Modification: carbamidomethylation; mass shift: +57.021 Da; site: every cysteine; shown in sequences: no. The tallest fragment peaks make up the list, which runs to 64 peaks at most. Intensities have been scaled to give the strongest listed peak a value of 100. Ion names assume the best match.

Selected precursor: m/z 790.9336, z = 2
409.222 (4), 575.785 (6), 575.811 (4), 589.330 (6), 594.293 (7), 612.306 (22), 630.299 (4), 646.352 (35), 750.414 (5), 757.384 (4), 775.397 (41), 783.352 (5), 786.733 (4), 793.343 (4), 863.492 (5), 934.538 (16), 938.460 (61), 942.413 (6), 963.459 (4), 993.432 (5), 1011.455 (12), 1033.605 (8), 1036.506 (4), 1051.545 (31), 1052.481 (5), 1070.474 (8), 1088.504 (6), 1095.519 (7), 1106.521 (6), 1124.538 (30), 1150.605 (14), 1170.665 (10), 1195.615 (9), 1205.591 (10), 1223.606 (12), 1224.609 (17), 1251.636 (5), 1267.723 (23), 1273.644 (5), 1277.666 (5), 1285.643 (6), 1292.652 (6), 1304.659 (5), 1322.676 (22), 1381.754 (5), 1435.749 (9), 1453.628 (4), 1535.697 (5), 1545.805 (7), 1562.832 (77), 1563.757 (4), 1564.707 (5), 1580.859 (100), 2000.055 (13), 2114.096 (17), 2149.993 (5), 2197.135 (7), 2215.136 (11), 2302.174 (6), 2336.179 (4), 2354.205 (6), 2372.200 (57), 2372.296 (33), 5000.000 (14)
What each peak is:
409.222  y3
750.414  y6
863.492  y7
934.538  y8
1033.605  y9
1170.665  y10
1267.723  y11
1381.754  y12
1435.749  y13-NH3
630.299  b6-NH3
1580.859  p
Rank 1: QANPHVALLIDAYR - fairly high
PTMs: none | Chemical formula: C71H113N21O20 | Calculated mass: 1579.8471 Da | Intensity explained: 21% | Precursor neutral mass: 1579.853 Da

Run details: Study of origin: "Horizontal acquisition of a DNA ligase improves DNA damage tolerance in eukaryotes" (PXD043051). Material from Adineta vaga was analysed. Conditions of this sample: material: whole animal soluble protein extract. The proteins underwent trypsin digestion. The instrument in this experiment was timsTOF Pro.